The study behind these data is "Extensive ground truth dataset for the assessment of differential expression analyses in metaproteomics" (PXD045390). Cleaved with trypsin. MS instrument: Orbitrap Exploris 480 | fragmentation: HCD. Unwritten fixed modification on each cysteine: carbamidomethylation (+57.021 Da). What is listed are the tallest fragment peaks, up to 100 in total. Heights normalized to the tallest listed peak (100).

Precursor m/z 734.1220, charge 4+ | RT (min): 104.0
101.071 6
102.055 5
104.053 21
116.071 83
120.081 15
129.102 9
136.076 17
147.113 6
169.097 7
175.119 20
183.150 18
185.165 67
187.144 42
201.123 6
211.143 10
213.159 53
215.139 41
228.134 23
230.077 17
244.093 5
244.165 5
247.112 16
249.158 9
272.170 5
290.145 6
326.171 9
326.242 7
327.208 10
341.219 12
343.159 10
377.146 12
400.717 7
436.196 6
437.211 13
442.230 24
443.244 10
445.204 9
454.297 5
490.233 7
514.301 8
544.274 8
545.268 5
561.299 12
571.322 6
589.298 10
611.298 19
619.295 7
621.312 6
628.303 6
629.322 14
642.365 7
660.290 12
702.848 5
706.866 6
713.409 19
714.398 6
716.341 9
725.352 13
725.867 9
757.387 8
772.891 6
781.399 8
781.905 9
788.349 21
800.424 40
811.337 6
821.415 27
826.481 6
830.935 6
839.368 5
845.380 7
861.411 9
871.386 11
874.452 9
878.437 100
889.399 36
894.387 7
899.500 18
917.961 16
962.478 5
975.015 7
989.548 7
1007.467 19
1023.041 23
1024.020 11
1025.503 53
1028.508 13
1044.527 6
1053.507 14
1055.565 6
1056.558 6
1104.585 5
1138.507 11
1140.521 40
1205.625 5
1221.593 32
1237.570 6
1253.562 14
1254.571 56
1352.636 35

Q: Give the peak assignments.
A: 175.119 = y_1 +R, 272.170 = y_2 +P, 514.301 = y_4 +NK, 571.322 = y_5 +G, 642.365 = y_6 +A, 713.409 = y_7 +A, 826.481 = y_8 +I, 989.548 = y_9 +Y, 1104.585 = y_10 +D, 1205.625 = y_11 +T, 781.399 = y_14^2+ +QDL, 830.935 = y_15^2+ +V, 874.452 = y_16^2+ +S, 917.961 = y_17^2+ +S, 1023.041 = y_19^2+ +PL, 545.268 = b_5, 660.290 = b_6 +D, 788.349 = b_7 +Q, 889.399 = b_8 +T, 445.204 = b_8^2+, 544.274 = y_10-NH3^2+, 772.891 = y_14-NH3^2+, 871.386 = b_8-H2O, 436.196 = b_8-H2O^2+, 628.303 = b_12-H2O^2+, 101.071 = imm(Q), 136.076 = imm(Y), 781.905 = y_14^2+ M+1

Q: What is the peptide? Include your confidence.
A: {"ARDTTDQTPLSSVQDLTDYIAAGNKPR": "99%"}
Apparently also in the isolation window: VLNDFGSPSIFDR (2+), giving 213.159 = b_2, 290.145 = y_2, 437.211 = y_3, 442.230 = b_4, 589.298 = b_5, 821.415 = y_7, 878.437 = y_8, 1025.503 = y_9, 1140.521 = y_10, 1254.571 = y_11